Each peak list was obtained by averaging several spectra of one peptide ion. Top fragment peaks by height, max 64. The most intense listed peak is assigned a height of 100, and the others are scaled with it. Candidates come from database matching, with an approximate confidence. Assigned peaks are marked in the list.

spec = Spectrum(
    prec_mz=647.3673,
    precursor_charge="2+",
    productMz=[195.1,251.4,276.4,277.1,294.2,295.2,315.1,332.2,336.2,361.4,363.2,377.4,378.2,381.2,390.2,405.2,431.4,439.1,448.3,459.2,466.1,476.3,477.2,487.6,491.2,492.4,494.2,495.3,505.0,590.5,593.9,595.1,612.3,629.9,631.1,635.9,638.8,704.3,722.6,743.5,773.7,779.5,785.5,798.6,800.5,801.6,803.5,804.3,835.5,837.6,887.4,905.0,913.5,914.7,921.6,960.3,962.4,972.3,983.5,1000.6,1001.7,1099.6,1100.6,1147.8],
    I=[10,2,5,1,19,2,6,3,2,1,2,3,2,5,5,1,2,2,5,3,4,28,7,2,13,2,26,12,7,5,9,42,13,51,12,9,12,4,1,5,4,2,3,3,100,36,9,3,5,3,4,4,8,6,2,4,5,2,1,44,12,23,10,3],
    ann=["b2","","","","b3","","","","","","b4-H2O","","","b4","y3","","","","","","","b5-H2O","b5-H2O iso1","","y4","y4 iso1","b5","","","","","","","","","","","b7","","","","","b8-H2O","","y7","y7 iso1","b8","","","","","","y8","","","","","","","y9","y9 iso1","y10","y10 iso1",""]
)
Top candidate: GHVSLPLVTTNR
Assignment confidence: 0.99
Runners-up: none
Monoisotopic mass: 1292.7201 Da | Protein's organism: Escherichia coli | Order not shown by the fragments: G1-H2, P6-L7, T10-R12

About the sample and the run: The biological source of the sample is Escherichia coli. Fragmentation | CID. Low-resolution MS/MS; allow 0.5 m/z on fragment masses.